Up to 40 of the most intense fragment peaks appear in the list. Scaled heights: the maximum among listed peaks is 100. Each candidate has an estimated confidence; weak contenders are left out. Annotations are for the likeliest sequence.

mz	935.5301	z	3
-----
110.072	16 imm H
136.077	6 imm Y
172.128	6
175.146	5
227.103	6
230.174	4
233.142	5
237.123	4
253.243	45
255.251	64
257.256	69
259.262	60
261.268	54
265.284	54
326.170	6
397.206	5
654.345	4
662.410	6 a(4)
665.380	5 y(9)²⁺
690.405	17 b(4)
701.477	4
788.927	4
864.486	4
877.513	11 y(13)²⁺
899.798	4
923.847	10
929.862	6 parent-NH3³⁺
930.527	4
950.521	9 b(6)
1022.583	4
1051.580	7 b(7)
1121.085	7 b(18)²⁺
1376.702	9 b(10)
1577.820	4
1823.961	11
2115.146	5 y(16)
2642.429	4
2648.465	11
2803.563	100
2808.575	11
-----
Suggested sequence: [+304.2071]-SGLQPYTPEVVTQALNTHLK[+304.2071] 60%; anything else 40%

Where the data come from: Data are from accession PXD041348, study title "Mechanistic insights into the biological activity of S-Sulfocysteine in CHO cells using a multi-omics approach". Sampled organism(s): Cricetulus griseus. Proteins were digested with trypsin. Analysis was carried out on timsTOF Pro.